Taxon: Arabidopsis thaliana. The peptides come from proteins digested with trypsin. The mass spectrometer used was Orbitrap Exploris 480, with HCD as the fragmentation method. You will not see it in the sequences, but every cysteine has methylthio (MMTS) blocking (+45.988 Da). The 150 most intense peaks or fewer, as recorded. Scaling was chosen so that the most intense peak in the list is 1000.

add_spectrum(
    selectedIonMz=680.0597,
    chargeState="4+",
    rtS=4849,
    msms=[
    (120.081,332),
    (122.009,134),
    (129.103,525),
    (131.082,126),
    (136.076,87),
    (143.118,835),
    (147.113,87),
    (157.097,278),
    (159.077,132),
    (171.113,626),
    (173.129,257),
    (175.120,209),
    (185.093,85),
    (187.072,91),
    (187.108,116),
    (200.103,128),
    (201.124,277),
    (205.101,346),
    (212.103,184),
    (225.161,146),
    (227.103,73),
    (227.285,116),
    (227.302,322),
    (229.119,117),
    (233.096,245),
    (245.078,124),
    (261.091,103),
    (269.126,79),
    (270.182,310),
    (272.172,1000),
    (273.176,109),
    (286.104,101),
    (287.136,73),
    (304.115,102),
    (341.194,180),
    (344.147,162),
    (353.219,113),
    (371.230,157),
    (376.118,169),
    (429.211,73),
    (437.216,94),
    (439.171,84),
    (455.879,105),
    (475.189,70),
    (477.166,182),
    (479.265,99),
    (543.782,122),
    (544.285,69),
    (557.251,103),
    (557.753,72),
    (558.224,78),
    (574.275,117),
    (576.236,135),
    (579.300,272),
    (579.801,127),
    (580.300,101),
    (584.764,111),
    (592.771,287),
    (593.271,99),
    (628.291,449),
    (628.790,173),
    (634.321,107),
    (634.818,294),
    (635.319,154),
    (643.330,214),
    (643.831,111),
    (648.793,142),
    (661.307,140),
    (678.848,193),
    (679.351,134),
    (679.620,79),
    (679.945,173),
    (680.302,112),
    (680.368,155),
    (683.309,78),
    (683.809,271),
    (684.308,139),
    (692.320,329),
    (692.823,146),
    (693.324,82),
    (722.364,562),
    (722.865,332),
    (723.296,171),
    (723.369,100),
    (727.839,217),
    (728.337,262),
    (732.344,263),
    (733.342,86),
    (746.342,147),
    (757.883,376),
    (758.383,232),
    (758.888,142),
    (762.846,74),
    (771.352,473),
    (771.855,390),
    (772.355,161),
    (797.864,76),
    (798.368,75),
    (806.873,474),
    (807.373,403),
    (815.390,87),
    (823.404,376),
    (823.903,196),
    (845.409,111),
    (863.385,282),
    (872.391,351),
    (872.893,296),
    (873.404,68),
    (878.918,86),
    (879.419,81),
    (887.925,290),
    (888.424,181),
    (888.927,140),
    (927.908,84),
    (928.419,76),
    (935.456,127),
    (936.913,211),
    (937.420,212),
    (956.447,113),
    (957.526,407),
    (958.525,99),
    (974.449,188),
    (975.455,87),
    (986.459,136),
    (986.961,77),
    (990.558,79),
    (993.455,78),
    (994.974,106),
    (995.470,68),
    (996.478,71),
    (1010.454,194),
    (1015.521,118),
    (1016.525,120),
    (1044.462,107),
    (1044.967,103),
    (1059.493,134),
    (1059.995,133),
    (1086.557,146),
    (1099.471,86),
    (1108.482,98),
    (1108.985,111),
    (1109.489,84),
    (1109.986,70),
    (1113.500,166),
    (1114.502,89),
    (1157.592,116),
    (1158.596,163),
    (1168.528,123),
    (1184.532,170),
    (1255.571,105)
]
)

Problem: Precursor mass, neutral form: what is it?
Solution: 2716.210 Da, i.e. (m/z − 1.00728) × 4.

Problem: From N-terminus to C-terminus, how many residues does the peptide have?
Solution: 25 residues.

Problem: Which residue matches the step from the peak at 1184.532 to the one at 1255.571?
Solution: The gap is 71.039, which matches alanine (A), residue mass 71.037.

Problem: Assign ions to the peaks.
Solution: 131.082 AS-CO internal, 143.118 a2, 159.077 AS internal, 171.113 b2, 173.129 VT-CO internal, 175.120 y1, 200.103 AQ internal, 201.124 VT internal, 205.101 TM-CO internal, 229.119 VE internal, 233.096 TM internal, 245.078 ED internal, 261.091 ME internal, 269.126 SAQ-H2O internal, 270.182 b3, 272.172 y2, 273.176 y2 isotope, 287.136 SAQ internal, 341.194 y3-H3PO4, 344.147 EDV internal, 353.219 b4-H2O, 371.230 b4, 376.118 MED internal, 439.171 y3, 475.189 MEDV internal, 477.166 TMED internal, 543.782 y10-H3PO4++, 544.285 y10-H3PO4++ isotope, 557.251 y9++, 557.753 y9++ isotope, 579.300 y11-H3PO4++, 579.801 y11-H3PO4++ isotope, 580.300 y11-H3PO4++ 2nd isotope, 592.771 y10++, 593.271 y10++ isotope, 628.291 y11++, 628.790 y11++ isotope, 643.330 y12-H3PO4++, 643.831 y12-H3PO4++ isotope, 683.309 y12-H2O++, 683.809 y12-NH3++, 684.308 y12-NH3++ isotope, 692.320 y12++, 692.823 y12++ isotope, 693.324 y12++ 2nd isotope, 722.364 y14-H3PO4++, 722.865 y14-H3PO4++ isotope, 723.369 y14-H3PO4++ 2nd isotope, 727.839 y13++, 728.337 b7-H2O, 746.342 b7, 757.883 y15-H3PO4++, 758.383 y15-H3PO4++ isotope, 758.888 y15-H3PO4++ 2nd isotope, 762.846 y14-NH3++, 771.352 y14++, 771.855 y14++ isotope, 772.355 y14++ 2nd isotope, 797.864 y15-H2O++, 798.368 y15-H2O++ isotope, 806.873 y15++, 807.373 y15++ isotope, 823.404 y16-H3PO4++, 823.903 y16-H3PO4++ isotope, 845.409 b8, 863.385 y16-H2O++, 872.391 y16++, 872.893 y16++ isotope, 887.925 y17-H3PO4++, 888.424 y17-H3PO4++ isotope, 888.927 y17-H3PO4++ 2nd isotope, 927.908 y17-H2O++, 936.913 y17++, 937.420 y17++ isotope, 956.447 b9-H2O, 974.449 b9, 975.455 b9 isotope, 994.974 y19-H3PO4++, 995.470 y19-H3PO4++ isotope, 1015.521 y9-H3PO4, 1016.525 y9-H3PO4 isotope, 1059.493 y20-H3PO4++, 1059.995 y20-H3PO4++ isotope, 1086.557 y10-H3PO4, 1099.471 y20-H2O++, 1108.482 y20++, 1108.985 y20++ isotope, 1109.489 y20++ 2nd isotope, 1109.986 y20++ 3rd isotope, 1113.500 y9, 1114.502 y9 isotope, 1157.592 y11-H3PO4, 1158.596 y11-H3PO4 isotope, 1184.532 y10, 1255.571 y11

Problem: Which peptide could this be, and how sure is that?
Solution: GLVTMEDVEMASAQAASEDSKKS[+79.9663]PR
Confidence in the match: secure, 98%
Other contenders: none in contention